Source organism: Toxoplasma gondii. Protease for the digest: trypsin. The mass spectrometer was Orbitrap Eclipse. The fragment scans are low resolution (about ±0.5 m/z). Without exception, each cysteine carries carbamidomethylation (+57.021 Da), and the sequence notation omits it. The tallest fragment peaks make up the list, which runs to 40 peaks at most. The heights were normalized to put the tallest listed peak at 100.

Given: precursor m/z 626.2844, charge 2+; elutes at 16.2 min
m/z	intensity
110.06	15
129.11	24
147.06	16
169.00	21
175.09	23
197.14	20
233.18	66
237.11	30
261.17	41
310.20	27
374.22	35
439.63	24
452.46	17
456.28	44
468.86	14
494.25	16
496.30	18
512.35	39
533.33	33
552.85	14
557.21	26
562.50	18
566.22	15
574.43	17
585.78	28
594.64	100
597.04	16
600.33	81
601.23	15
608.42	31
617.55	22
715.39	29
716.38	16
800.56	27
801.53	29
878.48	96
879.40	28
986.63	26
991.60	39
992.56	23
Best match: M(+15.99)LIYDHCQR (prob. 0.99)
Modifications: oxidation on M1
Protein: non-specific serine/threonine protein kinase (TGME49_263070, S8GMD6)
Protein positions: 498-506
Species: Toxoplasma gondii
Stretches of unproven order: H6-Q8
Fragment matches:
110.06	15	immonium H
129.11	24	unassigned
147.06	16	unassigned
169.00	21	unassigned
175.09	23	y1
197.14	20	unassigned
233.18	66	a2
237.11	30	unassigned
261.17	41	b2
310.20	27	unassigned
374.22	35	b3
439.63	24	unassigned
452.46	17	unassigned
456.28	44	unassigned
468.86	14	unassigned
494.25	16	unassigned
496.30	18	y7 2+
512.35	39	unassigned
533.33	33	unassigned
552.85	14	y8 2+
557.21	26	unassigned
562.50	18	unassigned
566.22	15	unassigned
574.43	17	unassigned
585.78	28	unassigned
594.64	100	unassigned
597.04	16	unassigned
600.33	81	y4
601.23	15	y4 13C
608.42	31	unassigned
617.55	22	p-H2O 2+
715.39	29	y5
716.38	16	y5 13C
800.56	27	unassigned
801.53	29	unassigned
878.48	96	y6
879.40	28	y6 13C
986.63	26	unassigned
991.60	39	y7
992.56	23	y7 13C